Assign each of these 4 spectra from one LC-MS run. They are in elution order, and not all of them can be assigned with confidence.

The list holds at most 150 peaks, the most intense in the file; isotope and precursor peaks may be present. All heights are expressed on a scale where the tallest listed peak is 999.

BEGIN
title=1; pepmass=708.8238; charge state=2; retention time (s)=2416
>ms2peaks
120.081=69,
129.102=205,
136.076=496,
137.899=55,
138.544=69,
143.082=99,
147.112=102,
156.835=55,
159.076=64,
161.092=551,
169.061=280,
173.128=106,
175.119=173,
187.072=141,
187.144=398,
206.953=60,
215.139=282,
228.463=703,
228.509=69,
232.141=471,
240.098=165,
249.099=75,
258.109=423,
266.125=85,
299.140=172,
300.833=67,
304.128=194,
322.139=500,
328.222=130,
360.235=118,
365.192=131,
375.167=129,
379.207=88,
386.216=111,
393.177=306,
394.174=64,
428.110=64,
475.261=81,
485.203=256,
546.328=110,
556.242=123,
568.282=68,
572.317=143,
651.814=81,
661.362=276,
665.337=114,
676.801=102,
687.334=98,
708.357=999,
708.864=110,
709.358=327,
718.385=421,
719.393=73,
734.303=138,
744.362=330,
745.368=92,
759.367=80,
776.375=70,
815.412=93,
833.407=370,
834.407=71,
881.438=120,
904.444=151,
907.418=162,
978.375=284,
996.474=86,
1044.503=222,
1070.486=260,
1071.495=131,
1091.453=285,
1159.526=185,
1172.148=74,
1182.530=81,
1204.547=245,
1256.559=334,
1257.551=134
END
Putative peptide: no peptide assigned
Neutral mass: 1415.633 Da

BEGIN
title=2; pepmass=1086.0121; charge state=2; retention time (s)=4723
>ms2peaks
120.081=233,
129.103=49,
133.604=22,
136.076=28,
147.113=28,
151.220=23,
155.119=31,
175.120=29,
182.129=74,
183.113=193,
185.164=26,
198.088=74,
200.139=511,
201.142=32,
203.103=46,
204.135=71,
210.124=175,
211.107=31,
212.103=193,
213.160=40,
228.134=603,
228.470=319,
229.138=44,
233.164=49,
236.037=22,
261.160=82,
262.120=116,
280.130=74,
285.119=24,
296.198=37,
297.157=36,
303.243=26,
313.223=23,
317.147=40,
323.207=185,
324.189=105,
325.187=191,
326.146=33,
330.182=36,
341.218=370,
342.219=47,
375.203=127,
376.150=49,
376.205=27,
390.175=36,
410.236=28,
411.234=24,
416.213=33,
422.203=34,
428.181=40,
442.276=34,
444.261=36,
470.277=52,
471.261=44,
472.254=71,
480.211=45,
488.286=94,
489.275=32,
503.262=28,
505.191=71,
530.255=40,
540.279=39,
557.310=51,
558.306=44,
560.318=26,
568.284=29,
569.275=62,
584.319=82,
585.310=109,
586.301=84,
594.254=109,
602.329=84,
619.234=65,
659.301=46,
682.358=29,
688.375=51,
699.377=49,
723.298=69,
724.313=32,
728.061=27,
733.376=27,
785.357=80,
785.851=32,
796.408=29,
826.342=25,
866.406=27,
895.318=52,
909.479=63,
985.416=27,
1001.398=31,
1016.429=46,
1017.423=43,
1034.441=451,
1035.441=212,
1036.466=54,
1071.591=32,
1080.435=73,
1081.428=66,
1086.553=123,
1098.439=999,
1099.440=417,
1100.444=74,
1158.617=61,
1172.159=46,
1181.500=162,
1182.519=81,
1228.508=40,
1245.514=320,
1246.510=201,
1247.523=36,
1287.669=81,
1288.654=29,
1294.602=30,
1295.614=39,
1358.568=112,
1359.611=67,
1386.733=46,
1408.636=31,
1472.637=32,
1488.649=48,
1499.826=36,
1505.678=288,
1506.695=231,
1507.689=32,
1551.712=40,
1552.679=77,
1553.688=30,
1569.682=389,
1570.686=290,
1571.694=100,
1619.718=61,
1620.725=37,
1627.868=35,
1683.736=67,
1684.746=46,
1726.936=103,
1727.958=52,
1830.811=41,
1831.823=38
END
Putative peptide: none found
Neutral mass: 2170.010 Da

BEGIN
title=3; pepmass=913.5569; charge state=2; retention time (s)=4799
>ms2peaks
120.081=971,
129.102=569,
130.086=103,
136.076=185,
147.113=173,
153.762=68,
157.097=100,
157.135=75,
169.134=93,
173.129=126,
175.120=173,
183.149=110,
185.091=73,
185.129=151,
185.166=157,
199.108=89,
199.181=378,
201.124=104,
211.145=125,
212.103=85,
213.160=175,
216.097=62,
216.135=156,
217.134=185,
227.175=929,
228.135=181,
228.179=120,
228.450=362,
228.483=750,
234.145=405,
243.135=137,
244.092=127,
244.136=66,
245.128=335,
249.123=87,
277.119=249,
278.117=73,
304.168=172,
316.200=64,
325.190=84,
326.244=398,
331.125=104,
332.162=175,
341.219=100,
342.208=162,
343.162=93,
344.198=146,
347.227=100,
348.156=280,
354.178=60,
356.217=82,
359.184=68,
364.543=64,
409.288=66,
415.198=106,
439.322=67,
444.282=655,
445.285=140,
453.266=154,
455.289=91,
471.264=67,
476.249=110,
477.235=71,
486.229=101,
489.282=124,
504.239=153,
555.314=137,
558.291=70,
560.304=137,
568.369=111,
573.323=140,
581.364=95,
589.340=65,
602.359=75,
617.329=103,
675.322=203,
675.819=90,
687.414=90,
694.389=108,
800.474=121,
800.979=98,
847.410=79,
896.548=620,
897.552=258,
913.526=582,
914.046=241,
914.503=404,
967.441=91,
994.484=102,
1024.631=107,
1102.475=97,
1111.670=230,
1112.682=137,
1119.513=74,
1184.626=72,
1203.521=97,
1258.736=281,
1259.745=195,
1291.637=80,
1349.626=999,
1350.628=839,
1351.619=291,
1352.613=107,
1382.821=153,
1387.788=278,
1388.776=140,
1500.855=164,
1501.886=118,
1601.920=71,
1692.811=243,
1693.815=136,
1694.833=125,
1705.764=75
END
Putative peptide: no reliable match
Neutral mass: 1825.099 Da
Some peaks fit a peptide that may have been co-isolated: GVFEAIVDQSPFVPEETMEEQKTK (3+), giving 147.113 = y1, 157.097 = b2, 304.168 = b3, 617.329 = b6, 994.484 = y8, 1349.626 = y11, 1692.811 = y14

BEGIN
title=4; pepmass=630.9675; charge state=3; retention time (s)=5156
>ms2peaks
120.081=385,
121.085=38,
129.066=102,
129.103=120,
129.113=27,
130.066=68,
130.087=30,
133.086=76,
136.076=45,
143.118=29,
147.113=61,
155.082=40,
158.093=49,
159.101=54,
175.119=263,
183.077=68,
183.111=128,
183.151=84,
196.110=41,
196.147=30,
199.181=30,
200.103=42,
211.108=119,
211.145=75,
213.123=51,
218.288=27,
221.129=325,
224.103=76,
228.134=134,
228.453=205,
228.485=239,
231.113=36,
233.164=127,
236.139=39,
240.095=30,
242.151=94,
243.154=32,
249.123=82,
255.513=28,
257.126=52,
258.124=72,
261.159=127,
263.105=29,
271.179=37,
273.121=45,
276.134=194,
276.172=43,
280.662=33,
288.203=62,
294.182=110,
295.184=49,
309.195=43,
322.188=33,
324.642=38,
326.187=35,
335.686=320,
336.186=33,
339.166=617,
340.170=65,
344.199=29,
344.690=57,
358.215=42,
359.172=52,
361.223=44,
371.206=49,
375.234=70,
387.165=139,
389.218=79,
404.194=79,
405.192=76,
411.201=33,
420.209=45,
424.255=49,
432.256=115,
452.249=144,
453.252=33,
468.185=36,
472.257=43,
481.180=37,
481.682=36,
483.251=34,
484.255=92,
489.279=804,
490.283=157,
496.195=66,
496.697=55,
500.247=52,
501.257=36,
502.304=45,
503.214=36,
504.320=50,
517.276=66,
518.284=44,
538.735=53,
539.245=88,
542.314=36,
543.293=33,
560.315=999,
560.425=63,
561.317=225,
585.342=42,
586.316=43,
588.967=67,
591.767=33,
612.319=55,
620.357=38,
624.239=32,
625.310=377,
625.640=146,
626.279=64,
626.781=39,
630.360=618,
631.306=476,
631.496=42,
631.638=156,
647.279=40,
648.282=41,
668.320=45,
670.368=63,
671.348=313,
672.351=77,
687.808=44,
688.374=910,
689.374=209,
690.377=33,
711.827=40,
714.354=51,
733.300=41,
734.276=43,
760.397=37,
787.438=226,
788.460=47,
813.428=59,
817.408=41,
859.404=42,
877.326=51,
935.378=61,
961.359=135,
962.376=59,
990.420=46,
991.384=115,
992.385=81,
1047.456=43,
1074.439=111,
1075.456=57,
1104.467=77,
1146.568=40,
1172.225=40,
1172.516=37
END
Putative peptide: no confident match
Neutral mass: 1889.881 Da

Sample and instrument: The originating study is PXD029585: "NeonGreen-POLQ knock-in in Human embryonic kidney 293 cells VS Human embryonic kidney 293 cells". The sample originates from Homo sapiens. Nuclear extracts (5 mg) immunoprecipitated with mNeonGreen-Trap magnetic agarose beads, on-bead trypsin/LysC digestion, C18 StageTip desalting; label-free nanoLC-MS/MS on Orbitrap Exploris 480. Conditions of this sample: strain: HEK-293T; material: nuclear extract; extract: mNeonGreen-Trap immunoprecipitation. Proteolysis was carried out with trypsin. Mass spectrometer Orbitrap Exploris 480, fragmentation HCD.